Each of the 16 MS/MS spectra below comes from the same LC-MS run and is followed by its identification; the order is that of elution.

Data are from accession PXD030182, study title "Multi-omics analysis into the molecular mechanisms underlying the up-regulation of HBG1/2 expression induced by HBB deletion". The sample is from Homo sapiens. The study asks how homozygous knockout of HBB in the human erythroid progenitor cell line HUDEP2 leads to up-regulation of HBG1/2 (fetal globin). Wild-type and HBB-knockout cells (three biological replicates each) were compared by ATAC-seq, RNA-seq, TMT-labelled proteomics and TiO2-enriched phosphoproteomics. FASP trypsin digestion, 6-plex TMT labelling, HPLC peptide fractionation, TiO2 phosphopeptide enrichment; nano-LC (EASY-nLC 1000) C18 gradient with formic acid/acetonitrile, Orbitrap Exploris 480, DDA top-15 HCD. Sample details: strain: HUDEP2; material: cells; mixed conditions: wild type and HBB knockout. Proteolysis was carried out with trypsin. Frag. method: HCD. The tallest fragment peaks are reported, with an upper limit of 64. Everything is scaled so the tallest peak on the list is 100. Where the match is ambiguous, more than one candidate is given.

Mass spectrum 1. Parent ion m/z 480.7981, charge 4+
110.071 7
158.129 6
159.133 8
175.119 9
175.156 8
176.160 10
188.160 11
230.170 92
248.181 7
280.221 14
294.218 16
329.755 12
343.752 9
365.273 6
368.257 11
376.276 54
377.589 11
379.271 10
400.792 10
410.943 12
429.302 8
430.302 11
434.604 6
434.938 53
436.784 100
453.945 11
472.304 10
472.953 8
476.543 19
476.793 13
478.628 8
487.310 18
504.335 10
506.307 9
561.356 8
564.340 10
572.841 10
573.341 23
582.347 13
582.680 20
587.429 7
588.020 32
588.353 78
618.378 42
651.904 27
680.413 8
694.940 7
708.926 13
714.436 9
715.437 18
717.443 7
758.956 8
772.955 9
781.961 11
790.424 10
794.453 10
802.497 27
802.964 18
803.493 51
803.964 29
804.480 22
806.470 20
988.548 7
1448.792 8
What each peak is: 376.276 y1; 504.335 y2; 561.356 y3; 618.378 y4; 790.424 y6; 587.429 b1; 294.218 b1++; 377.589 b4+++; 651.904 b6++; 434.938 b6+++; 680.413 b7++; 453.945 b7+++; 708.926 b8++; 472.953 b8+++; 772.955 b9++; 487.310 y2-NH3; 476.543 precursor-NH3++++; 230.170 tag ion; 476.793 precursor-NH3++++ 13C
Candidate: (tmt)-K(tmt)K(tmt)GEGDGGQK(tmt)
Confidence: secure, 99%
Chemical formula: C72[13C]16H150N18[15N]4O24
Explained intensity: 37%
Cleavages seen: 6 of 9
Residues the ladder does not order: K2-E4, G5-D6

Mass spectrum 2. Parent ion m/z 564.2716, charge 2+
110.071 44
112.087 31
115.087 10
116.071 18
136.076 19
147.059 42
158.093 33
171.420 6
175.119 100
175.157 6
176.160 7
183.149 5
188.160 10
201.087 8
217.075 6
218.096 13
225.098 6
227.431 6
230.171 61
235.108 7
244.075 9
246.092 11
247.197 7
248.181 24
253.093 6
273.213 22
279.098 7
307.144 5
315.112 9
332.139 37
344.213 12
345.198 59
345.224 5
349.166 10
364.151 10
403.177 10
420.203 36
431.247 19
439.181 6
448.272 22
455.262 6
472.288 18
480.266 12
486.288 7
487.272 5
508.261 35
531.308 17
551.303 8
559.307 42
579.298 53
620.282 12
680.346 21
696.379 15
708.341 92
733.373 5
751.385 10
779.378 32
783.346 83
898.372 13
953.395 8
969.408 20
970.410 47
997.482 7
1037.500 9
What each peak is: 175.119 y1; 349.166 y2; 420.203 y3; 620.282 y5; 783.346 y6; 345.198 b1; 508.261 b2; 579.298 b3; 708.341 b4; 779.378 b5; 158.093 y1-NH3; 332.139 y2-NH3; 403.177 y3-NH3; 480.266 a2; 551.303 a3; 680.346 a4; 751.385 a5; 201.087 internal AE; 218.096 internal AC[+71.0371]-CO; 235.108 internal YA; 246.092 internal AC[+71.0371]; 364.151 internal YAE; 112.087 immonium R-NH3; 136.076 immonium Y; 230.171 tag ion
Candidate: [+229.1629]-DYAEAC[+71.0371]R
Confidence: probable, 90%
Looks chimeric with: (tmt)-NSQPPEDHSPISR (3+), giving 431.247 b2; 472.288 y4; 559.307 b3; 696.379 y6; 997.482 b7; 1037.500 y9

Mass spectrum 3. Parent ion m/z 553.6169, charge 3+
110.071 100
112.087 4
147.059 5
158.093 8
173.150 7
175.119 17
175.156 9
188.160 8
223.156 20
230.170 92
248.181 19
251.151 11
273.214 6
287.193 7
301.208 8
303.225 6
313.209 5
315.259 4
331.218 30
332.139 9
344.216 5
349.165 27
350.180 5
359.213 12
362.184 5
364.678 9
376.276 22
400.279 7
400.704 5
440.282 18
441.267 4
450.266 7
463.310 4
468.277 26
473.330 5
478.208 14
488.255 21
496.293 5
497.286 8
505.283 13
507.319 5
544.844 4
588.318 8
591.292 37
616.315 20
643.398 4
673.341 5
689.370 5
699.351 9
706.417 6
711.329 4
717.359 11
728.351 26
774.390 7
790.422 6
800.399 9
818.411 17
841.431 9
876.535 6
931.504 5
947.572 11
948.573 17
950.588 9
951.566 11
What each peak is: 175.119 y1; 349.165 y2; 478.208 y3; 591.292 y4; 728.351 y5; 364.678 y5++; 841.431 y6; 359.213 b1; 488.255 b2; 616.315 b3; 717.359 b4; 818.411 b5; 158.093 y1-NH3; 332.139 y2-NH3; 711.329 y5-NH3; 699.351 b4-H2O; 800.399 b5-H2O; 331.218 a1; 588.318 a3; 689.370 a4; 223.156 internal LH-CO; 251.151 internal LH; 110.071 immonium H; 112.087 immonium R-NH3; 230.170 tag ion
Candidate: [+229.1629]-EEQTTLHLEC[+71.0371]R
Confidence: probable, 90%

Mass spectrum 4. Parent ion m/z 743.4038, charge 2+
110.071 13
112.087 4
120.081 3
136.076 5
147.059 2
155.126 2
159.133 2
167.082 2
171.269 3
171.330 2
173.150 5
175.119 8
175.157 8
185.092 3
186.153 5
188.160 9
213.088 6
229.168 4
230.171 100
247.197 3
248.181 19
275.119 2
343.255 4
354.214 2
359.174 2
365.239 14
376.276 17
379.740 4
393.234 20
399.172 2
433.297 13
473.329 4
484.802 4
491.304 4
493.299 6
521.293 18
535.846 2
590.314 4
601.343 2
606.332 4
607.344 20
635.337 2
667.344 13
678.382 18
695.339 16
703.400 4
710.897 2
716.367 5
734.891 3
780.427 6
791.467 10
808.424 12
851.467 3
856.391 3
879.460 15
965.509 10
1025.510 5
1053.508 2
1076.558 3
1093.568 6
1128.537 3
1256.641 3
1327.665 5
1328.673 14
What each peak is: 376.276 y1; 433.297 y2; 607.344 y3; 678.382 y4; 791.467 y5; 965.509 y6; 1093.568 y7; 393.234 b1; 521.293 b2; 695.339 b3; 808.424 b4; 879.460 b5; 1053.508 b6; 590.314 y3-NH3; 365.239 a1; 493.299 a2; 667.344 a3; 780.427 a4; 851.467 a5; 1025.510 a6; 734.891 precursor-NH3++; 359.174 internal C[+71.0371]LA; 136.076 immonium Y; 230.171 tag ion
Candidate: [+229.1629]-YQC[+71.0371]LAC[+71.0371]GK[+229.1629]
Confidence: probable, 90%

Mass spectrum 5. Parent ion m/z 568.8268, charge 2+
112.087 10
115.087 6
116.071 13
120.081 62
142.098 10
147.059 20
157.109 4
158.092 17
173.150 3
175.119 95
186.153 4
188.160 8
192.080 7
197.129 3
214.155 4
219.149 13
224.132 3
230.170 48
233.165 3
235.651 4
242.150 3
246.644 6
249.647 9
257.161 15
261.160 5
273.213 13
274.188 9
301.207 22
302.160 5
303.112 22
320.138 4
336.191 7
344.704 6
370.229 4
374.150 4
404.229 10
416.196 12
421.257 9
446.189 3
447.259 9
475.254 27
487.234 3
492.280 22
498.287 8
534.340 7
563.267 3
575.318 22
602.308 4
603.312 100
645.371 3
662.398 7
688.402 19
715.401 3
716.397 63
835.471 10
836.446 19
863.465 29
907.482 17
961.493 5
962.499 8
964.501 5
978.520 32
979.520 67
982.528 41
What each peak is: 175.119 y1; 274.188 y2; 421.257 y3; 534.340 y4; 662.398 y5; 836.446 y6; 301.207 b1; 475.254 b2; 603.312 b3; 716.397 b4; 863.465 b5; 157.109 y1-H2O; 158.092 y1-NH3; 257.161 y2-NH3; 404.229 y3-NH3; 645.371 y5-NH3; 273.213 a1; 447.259 a2; 575.318 a3; 688.402 a4; 835.471 a5; 214.155 internal QI-CO; 233.165 internal IF-CO; 242.150 internal QI; 261.160 internal IF; 303.112 internal C[+71.0371]Q; 416.196 internal C[+71.0371]QI; 563.267 internal C[+71.0371]QIF; 112.087 immonium R-NH3; 120.081 immonium F; 230.170 tag ion
Candidate: [+229.1629]-AC[+71.0371]QIFVR
Confidence: probable, 90%

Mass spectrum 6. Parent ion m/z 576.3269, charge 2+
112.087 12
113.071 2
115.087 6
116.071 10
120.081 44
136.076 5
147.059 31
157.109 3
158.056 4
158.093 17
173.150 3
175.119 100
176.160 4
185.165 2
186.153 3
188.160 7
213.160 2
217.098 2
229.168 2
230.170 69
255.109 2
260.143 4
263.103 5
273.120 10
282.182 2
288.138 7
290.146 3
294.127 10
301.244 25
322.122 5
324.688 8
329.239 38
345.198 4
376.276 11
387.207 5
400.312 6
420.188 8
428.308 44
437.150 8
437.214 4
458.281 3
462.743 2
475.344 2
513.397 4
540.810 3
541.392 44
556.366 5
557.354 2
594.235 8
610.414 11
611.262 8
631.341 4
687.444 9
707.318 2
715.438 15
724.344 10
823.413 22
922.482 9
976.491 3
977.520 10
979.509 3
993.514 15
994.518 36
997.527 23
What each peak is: 175.119 y1; 290.146 y2; 437.214 y3; 611.262 y4; 724.344 y5; 823.413 y6; 329.239 b1; 428.308 b2; 541.392 b3; 715.438 b4; 157.109 y1-H2O; 158.093 y1-NH3; 273.120 y2-NH3; 420.188 y3-NH3; 594.235 y4-NH3; 707.318 y5-NH3; 301.244 a1; 400.312 a2; 513.397 a3; 687.444 a4; 185.165 internal VL-CO; 213.160 internal VL; 260.143 internal LC[+71.0371]-CO; 263.103 internal FD; 288.138 internal LC[+71.0371]; 294.127 internal C[+71.0371]F-CO; 322.122 internal C[+71.0371]F; 387.207 internal VLC[+71.0371]; 437.150 internal C[+71.0371]FD; 112.087 immonium R-NH3; 120.081 immonium F; 230.170 tag ion
Candidate: [+229.1629]-VVLC[+71.0371]FDR
Confidence: probable, 90%

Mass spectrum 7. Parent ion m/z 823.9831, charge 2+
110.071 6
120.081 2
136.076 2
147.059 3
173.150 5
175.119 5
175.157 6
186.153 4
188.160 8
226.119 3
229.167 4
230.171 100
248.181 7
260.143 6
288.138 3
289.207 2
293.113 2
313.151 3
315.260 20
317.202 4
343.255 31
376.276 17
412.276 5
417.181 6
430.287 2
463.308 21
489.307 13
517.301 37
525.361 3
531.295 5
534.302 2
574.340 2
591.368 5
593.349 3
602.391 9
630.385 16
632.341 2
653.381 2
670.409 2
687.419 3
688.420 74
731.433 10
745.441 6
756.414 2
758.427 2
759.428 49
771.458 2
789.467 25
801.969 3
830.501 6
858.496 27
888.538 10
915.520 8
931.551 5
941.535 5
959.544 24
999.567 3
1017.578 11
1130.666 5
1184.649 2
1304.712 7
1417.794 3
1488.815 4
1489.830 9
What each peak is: 376.276 y1; 463.308 y2; 591.368 y3; 688.420 y4; 789.467 y5; 888.538 y6; 1017.578 y7; 1130.666 y8; 1304.712 y9; 343.255 b1; 517.301 b2; 630.385 b3; 759.428 b4; 858.496 b5; 959.544 b6; 1184.649 b8; 574.340 y3-NH3; 670.409 y4-H2O; 771.458 y5-H2O; 999.567 y7-H2O; 941.535 b6-H2O; 315.260 a1; 489.307 a2; 602.391 a3; 731.433 a4; 830.501 a5; 931.551 a6; 226.119 internal PQ; 260.143 internal C[+71.0371]I-CO; 288.138 internal C[+71.0371]I; 313.151 internal PQS; 417.181 internal C[+71.0371]IE; 230.171 tag ion
Candidate: [+229.1629]-LC[+71.0371]IEVTPQSK[+229.1629]
Confidence: probable, 90%

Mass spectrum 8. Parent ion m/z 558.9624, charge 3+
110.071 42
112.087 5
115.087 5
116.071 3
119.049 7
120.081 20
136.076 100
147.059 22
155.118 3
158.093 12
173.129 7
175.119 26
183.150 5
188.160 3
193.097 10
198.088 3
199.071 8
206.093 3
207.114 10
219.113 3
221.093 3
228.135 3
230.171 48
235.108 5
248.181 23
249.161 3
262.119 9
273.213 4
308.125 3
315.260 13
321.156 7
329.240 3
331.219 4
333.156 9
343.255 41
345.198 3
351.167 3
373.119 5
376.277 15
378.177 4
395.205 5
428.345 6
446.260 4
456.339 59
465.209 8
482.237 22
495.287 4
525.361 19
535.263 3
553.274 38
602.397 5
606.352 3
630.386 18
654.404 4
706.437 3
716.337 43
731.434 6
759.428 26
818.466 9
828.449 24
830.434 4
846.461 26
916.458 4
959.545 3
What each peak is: 175.119 y1; 395.205 y3; 482.237 y4; 553.274 y5; 716.337 y6; 916.458 y8; 343.255 b1; 456.339 b2; 630.386 b3; 759.428 b4; 846.461 b5; 959.545 b6; 158.093 y1-NH3; 321.156 y2-NH3; 378.177 y3-NH3; 465.209 y4-NH3; 535.263 y5-H2O; 828.449 b5-H2O; 315.260 a1; 428.345 a2; 602.397 a3; 731.434 a4; 818.466 a5; 193.097 internal GY-CO; 207.114 internal YA-CO; 221.093 internal GY; 235.108 internal YA; 308.125 internal SGY; 112.087 immonium R-NH3; 136.076 immonium Y; 230.171 tag ion
Candidate: [+229.1629]-LIC[+71.0371]ESLYASGYR
Confidence: probable, 90%

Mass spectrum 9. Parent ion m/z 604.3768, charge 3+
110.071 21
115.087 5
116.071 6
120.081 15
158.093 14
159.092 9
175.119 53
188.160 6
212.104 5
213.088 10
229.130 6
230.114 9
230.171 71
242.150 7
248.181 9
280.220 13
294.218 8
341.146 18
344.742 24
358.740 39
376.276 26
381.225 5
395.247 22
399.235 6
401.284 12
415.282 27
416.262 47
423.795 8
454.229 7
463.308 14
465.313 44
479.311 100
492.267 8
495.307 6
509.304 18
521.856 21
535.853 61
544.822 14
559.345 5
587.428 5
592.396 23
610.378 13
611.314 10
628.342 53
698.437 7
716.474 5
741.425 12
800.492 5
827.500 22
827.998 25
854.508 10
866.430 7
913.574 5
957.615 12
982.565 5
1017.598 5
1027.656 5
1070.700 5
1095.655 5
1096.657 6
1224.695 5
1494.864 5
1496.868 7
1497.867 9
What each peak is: 175.119 y1; 416.262 y3; 628.342 y5; 741.425 y6; 854.508 y7; 982.565 y8; 1095.655 y9; 1224.695 y10; 587.428 b1; 294.218 b1++; 716.474 b2; 358.740 b2++; 415.282 b3++; 957.615 b4; 479.311 b4++; 1070.700 b5; 535.853 b5++; 592.396 b6++; 698.437 b8++; 158.093 y1-NH3; 399.235 y3-NH3; 611.314 y5-NH3; 213.088 internal PD; 242.150 internal LQ; 341.146 internal PDQ; 454.229 internal IPDQ; 230.171 tag ion; 1096.657 y9 13C
Candidate: (tmt)-K(tmt)ELQLIPDQLR
Confidence: secure, 99%
Chemical formula: C76[13C]8H145N19[15N]2O22
Explained intensity: 59%
Cleavages seen: 8 of 10
Residues the ladder does not order: P7-D8, Q9-L10

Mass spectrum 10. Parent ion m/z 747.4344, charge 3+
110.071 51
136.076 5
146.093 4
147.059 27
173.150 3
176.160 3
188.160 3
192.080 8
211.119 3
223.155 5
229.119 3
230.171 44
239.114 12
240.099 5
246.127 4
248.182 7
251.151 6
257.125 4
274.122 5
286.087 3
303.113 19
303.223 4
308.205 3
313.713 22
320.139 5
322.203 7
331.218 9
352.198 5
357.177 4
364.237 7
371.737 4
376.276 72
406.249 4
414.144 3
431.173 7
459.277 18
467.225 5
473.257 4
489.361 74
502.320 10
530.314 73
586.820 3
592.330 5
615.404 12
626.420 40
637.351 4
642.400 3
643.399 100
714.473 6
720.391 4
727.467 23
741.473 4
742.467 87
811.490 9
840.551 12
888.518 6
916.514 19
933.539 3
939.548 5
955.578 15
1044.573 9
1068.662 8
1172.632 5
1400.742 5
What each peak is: 376.276 y1; 489.361 y2; 626.420 y3; 313.713 y3++; 727.467 y4; 364.237 y4++; 840.551 y5; 955.578 y6; 1068.662 y7; 331.218 b1; 459.277 b2; 530.314 b3; 643.399 b4; 742.467 b5; 916.514 b6; 1044.573 b7; 1172.632 b8; 1400.742 b10; 303.223 a1; 502.320 a3; 615.404 a4; 714.473 a5; 888.518 a6; 211.119 internal TH-CO; 223.155 internal HL-CO; 229.119 internal LD; 239.114 internal TH; 246.127 internal VC[+71.0371]-CO; 251.151 internal HL; 257.125 internal QQ; 274.122 internal VC[+71.0371]; 303.113 internal C[+71.0371]Q; 352.198 internal LTH; 357.177 internal QLD; 431.173 internal C[+71.0371]QQ; 467.225 internal DLTH; 110.071 immonium H; 230.171 tag ion
Candidate: [+229.1629]-TQAIVC[+71.0371]QQLDLTHLK[+229.1629]
Confidence: probable, 90%

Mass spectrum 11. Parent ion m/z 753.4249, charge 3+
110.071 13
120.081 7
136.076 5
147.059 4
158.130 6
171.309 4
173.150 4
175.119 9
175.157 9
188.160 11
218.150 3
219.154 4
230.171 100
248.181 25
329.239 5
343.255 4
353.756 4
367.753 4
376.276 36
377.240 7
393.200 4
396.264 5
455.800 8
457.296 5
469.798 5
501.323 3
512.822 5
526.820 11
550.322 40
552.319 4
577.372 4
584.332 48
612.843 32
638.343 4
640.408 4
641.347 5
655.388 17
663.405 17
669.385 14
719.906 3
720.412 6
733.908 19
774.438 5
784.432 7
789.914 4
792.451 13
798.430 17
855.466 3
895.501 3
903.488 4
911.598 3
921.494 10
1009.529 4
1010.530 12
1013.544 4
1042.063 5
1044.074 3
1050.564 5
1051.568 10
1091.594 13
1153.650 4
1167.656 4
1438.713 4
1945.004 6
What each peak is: 376.276 y1; 550.322 y2; 663.405 y3; 792.451 y4; 921.494 y5; 1091.594 y7; 377.240 b1; 367.753 b2++; 396.264 b3++; 469.798 b4++; 526.820 b5++; 1167.656 b6; 584.332 b6++; 612.843 b7++; 669.385 b8++; 733.908 b9++; 798.430 b10++; 774.438 y4-H2O; 903.488 y5-H2O; 789.914 b10-NH3++; 120.081 immonium F; 230.171 tag ion
Candidate: [+229.1629]-FK[+229.1629]GFNDGLEELC[+71.0371]K[+229.1629]
Confidence: probable, 90%

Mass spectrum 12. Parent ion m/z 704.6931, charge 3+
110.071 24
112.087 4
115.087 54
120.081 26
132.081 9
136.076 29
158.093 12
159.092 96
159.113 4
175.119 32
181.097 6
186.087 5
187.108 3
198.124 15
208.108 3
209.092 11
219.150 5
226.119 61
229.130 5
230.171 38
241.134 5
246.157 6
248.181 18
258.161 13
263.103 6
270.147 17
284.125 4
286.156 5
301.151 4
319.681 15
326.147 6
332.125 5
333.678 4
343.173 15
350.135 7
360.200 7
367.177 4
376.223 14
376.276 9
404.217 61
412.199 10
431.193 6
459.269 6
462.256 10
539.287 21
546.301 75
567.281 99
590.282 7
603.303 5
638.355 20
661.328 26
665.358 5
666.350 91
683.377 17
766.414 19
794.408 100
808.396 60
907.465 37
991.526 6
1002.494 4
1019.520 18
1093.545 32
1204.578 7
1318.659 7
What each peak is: 175.119 y1; 246.157 y2; 360.200 y3; 459.269 y4; 546.301 y5; 661.328 y6; 808.396 y7; 907.465 y8; 1093.545 y9; 1318.659 y11; 404.217 b1; 567.281 b2; 666.350 b3; 794.408 b4; 1019.520 b6; 158.093 y1-NH3; 229.130 y2-NH3; 343.173 y3-NH3; 1204.578 y10-NH3; 1002.494 b6-NH3; 376.223 a1; 539.287 a2; 638.355 a3; 766.414 a4; 991.526 a6; 159.113 internal SV-CO; 186.087 internal NA; 187.108 internal SV; 198.124 internal QP-CO; 226.119 internal QP; 258.161 internal WV-CO; 263.103 internal FD; 286.156 internal WV; 301.151 internal SVN; 332.125 internal FDS-H2O; 350.135 internal FDS; 412.199 internal PQW; 112.087 immonium R-NH3; 120.081 immonium F; 136.076 immonium Y; 159.092 immonium W; 230.171 tag ion
Candidate: [+229.1629]-C[+71.0371]YVQPQWVFDSVNAR
Confidence: probable, 90%

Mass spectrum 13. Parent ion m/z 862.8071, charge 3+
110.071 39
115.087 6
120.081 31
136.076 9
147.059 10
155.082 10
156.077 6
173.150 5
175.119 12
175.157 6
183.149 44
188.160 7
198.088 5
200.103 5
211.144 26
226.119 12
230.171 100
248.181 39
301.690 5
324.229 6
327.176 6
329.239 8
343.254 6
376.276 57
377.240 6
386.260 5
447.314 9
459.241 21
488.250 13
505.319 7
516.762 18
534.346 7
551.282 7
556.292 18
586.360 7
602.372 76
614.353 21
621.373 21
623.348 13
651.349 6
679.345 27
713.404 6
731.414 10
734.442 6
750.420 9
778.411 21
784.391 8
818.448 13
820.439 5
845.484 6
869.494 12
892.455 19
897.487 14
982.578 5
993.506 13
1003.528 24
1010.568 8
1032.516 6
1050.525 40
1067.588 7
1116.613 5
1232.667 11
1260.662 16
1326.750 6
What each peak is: 376.276 y1; 505.319 y2; 602.372 y3; 301.690 y3++; 731.414 y4; 818.448 y5; 1003.528 y7; 1116.613 y8; 1326.750 y10; 377.240 b1; 551.282 b2; 679.345 b3; 778.411 b4; 892.455 b5; 993.506 b6; 1050.525 b7; 1260.662 b9; 713.404 y4-H2O; 1032.516 b7-H2O; 651.349 a3; 750.420 a4; 1232.667 a9; 324.229 internal LPL; 120.081 immonium F; 230.171 tag ion
Candidate: [+229.1629]-FC[+71.0371]QVNTGPLPLLGQSEPEK[+229.1629]
Confidence: probable, 90%

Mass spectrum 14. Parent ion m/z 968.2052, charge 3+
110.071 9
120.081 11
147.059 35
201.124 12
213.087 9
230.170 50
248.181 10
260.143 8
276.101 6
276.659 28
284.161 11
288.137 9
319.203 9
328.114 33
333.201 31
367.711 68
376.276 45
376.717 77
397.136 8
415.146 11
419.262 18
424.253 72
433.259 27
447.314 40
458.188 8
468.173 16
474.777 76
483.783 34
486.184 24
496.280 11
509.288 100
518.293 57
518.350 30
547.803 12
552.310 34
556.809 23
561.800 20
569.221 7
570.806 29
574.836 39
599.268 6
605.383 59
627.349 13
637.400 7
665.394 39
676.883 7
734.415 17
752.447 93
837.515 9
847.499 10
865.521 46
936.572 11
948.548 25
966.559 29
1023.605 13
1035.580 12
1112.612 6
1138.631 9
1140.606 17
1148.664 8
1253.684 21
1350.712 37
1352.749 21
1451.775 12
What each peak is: 376.276 y1; 447.314 y2; 518.350 y3; 605.383 y4; 752.447 y5; 936.572 y7; 1023.605 y8; 1138.631 y9; 1350.712 y11; 424.253 b2; 552.310 b3; 276.659 b3++; 665.394 b4; 333.201 b4++; 376.717 b5++; 433.259 b6++; 966.559 b7; 483.783 b7++; 1140.606 b8; 570.806 b8++; 1253.684 b9; 627.349 b9++; 1352.749 b10; 676.883 b10++; 734.415 b5-H2O; 367.711 b5-H2O++; 847.499 b6-H2O; 948.548 b7-H2O; 474.777 b7-H2O++; 561.800 b8-H2O++; 637.400 a4; 1112.612 a8; 201.124 internal LS; 213.087 internal PD; 260.143 internal C[+71.0371]L-CO; 276.101 internal TC[+71.0371]; 288.137 internal C[+71.0371]L; 328.114 internal PDD; 415.146 internal PDDS; 486.184 internal PDDSA; 599.268 internal PDDSAI; 110.071 immonium H; 120.081 immonium F; 230.170 tag ion
Candidate: [+229.1629]-GHQLSITC[+71.0371]LVVTPDDSAIFSAAK[+229.1629]
Confidence: probable, 90%

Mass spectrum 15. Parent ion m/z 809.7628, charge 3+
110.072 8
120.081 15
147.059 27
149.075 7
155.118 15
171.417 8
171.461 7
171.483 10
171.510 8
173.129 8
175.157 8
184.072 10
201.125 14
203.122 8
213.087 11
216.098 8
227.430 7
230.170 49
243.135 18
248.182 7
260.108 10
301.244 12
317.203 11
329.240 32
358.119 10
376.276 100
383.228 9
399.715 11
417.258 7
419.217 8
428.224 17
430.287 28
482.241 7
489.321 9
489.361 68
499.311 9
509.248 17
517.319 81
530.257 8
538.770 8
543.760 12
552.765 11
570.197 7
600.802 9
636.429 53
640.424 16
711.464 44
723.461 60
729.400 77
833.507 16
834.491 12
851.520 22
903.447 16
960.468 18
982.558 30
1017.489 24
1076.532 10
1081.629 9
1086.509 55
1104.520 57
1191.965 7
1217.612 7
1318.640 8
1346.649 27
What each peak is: 376.276 y1; 489.361 y2; 636.429 y3; 723.461 y4; 851.520 y5; 982.558 y6; 1081.629 y7; 317.203 b1; 430.287 b2; 517.319 b3; 729.400 b5; 903.447 b6; 960.468 b7; 1017.489 b8; 1104.520 b9; 1217.612 b10; 1346.649 b11; 833.507 y5-H2O; 834.491 y5-NH3; 417.258 y5-H2O++; 499.311 b3-H2O; 1086.509 b9-H2O; 489.321 a3; 1076.532 a9; 173.129 internal LS-CO; 201.125 internal LS; 213.087 internal PD; 216.098 internal QS; 243.135 internal IE; 260.108 internal MQ; 120.081 immonium F; 230.170 tag ion
Candidate: [+229.1629]-SLSPDC[+71.0371]GGSIEVMQSFLK[+229.1629]
Confidence: probable, 90%

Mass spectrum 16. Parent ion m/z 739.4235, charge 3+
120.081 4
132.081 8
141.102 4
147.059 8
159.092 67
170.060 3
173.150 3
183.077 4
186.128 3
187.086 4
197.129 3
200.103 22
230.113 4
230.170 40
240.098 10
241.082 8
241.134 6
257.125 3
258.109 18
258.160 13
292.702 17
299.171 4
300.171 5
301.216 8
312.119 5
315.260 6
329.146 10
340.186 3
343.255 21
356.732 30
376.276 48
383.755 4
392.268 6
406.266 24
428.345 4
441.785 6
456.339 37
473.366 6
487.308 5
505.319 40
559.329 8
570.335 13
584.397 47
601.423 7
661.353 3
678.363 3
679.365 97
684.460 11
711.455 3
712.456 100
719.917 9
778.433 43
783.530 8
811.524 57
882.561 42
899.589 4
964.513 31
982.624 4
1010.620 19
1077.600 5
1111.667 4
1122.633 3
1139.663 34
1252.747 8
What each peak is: 376.276 y1; 505.319 y2; 679.365 y3; 340.186 y3++; 778.433 y4; 964.513 y5; 1077.600 y6; 343.255 b1; 456.339 b2; 584.397 b3; 712.456 b4; 811.524 b5; 882.561 b6; 1010.620 b7; 1139.663 b8; 1252.747 b9; 487.308 y2-H2O; 661.353 y3-H2O; 1122.633 b8-NH3; 315.260 a1; 428.345 a2; 684.460 a4; 783.530 a5; 982.624 a7; 1111.667 a8; 200.103 internal AQ; 230.113 internal QE-CO; 240.098 internal QE-H2O; 257.125 internal QQ; 258.109 internal QE; 299.171 internal QVA; 300.171 internal IW; 329.146 internal AQE; 159.092 immonium W; 230.170 tag ion
Candidate: [+229.1629]-LIQQVAQEIWVC[+71.0371]EK[+229.1629]
Confidence: probable, 90%